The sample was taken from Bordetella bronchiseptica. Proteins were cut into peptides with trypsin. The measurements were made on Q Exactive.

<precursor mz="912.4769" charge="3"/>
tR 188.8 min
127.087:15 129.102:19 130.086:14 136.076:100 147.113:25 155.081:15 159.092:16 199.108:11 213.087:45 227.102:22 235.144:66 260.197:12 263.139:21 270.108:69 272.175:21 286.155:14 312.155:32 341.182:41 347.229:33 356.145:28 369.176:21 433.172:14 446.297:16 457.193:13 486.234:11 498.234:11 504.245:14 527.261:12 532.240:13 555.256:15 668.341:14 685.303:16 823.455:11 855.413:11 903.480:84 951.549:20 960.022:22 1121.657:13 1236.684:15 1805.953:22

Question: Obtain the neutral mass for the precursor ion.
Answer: (m/z − 1.00728) × 3 = 2734.409 Da.

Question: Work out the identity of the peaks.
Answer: 136.08 = imm. Y; 903.48 = y16^2; 270.11 = int(GPD); 235.14 = a2; 213.09 = int(PD); 347.23 = y3; 312.16 = int(PDV); 356.15 = int(PEE); 147.11 = y1; 960.02 = y17^2; 227.10 = int(PE); 1805.95 = y16; 263.14 = b2; 369.18 = int(GPDV); 951.55 = y8; 129.10 = y1-18; 685.30 = int(PEETLD); 159.09 = imm. W; 446.30 = y4; 1236.68 = y11; 127.09 = int(GP-28); 155.08 = int(GP); 433.17 = int(YGPD); 504.25 = a5; 286.16 = int(VW); 130.09 = y1-17; 457.19 = int(PEET); 1121.66 = y10; 532.24 = b5; 260.20 = y2; 823.46 = y7; 498.23 = int(PDVW); 199.11 = int(PE-28)

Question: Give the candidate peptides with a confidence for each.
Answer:
1. VYGPDVWLPEETLDAVKDYVVSIK 0.99